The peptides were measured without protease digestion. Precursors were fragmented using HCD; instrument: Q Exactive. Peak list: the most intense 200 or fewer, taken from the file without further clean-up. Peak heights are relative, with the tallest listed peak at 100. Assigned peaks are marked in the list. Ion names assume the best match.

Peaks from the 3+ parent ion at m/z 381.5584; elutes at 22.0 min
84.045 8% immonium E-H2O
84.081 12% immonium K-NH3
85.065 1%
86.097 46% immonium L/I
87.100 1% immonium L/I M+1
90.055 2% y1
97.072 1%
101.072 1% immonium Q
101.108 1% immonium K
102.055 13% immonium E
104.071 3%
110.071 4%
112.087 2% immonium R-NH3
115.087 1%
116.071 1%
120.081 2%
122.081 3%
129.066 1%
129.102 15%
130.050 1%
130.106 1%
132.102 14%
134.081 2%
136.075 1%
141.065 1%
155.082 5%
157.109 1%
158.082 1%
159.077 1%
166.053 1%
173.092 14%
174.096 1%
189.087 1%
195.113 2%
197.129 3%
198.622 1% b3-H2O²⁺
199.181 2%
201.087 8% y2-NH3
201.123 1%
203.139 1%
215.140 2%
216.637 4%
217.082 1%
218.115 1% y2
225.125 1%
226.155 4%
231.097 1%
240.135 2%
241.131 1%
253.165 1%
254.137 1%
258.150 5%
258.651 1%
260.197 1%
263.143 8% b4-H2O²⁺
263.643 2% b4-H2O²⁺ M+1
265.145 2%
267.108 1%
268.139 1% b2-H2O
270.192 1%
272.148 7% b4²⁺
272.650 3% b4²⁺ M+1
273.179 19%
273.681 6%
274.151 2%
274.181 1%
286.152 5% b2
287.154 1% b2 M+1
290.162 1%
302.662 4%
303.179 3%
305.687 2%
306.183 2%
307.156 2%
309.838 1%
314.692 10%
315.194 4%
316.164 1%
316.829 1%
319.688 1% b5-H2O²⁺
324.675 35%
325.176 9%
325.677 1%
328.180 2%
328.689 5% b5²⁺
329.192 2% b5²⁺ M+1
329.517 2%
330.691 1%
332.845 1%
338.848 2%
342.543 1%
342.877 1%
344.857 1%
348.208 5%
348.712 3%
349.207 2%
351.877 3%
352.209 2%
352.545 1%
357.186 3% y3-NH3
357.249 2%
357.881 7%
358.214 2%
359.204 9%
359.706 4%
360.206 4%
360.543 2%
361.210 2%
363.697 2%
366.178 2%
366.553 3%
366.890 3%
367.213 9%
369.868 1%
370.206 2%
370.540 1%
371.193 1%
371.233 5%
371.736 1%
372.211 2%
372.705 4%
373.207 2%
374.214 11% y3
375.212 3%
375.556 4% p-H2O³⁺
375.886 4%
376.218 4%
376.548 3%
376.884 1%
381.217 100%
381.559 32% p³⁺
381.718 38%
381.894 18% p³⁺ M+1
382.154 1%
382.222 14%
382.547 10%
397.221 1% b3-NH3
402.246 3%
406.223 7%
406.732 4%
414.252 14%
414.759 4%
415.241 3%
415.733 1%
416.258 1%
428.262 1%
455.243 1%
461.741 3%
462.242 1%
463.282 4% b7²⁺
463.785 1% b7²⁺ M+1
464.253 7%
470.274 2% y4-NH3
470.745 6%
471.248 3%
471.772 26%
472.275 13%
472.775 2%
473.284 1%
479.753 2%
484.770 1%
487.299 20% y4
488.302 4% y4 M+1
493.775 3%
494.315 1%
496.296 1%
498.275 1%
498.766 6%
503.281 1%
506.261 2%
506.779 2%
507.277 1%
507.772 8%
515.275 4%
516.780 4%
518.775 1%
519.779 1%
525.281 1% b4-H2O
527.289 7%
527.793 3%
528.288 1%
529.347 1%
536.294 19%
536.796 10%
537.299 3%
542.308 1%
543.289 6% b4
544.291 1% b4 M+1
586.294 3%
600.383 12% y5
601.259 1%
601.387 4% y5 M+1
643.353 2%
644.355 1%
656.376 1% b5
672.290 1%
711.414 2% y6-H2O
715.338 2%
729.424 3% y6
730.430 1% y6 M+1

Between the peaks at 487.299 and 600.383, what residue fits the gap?
The observed gap, 113.084, agrees with the residue mass of leucine or isoleucine (L/I), 113.084.

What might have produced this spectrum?
REKELIRQA, firm, 99%

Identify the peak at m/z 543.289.
Ion: b4. m/z: 543.289. Corresponds to the first 4 residues (REKE), charge 1+.

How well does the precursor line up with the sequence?
theoretical_mz=381.5595; error=-3.0 ppm.